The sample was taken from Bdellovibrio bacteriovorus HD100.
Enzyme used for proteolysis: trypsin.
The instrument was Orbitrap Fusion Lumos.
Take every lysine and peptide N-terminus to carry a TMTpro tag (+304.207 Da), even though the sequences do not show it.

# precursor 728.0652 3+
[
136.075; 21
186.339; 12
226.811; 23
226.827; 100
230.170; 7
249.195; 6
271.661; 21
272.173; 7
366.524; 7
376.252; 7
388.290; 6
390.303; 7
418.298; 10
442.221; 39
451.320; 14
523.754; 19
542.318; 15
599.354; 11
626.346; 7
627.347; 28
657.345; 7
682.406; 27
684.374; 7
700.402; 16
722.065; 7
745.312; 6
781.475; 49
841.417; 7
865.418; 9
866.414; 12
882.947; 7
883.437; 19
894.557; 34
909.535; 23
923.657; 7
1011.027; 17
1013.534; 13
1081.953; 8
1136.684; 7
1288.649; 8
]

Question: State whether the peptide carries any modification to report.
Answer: No modifications to list.

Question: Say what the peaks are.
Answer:
781.475 → b(4)
442.221 → y(8)²⁺
894.557 → b(5)
682.406 → b(3)
136.075 → Y immonium
271.661 → y(5)²⁺
523.754 → y(9)²⁺
883.437 → y(8)
542.318 → y(5)
866.414 → y(8)-NH3
418.298 → b(1)
865.418 → y(8)-H2O
1288.649 → y(11)
882.947 → y(15)²⁺
390.303 → a(1)
1136.684 → b(7)
272.173 → y(2)
657.345 → y(6)
722.065 → p-H2O³⁺

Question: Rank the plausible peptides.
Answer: LTYVLIEYPEDGGRPR, firm, 99%

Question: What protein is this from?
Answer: Uncharacterized protein (Bd0740, Q6MPV0), residues 345 to 360.

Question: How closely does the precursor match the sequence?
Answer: Taking 728.0658 as the calculated m/z, the error equals -0.8 ppm.

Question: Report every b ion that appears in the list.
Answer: b1, b3, b4, b5 and b7.

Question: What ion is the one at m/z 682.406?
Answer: For m/z 682.406, the assignment is b(3): the first 3 residues (LTY), charge 1+.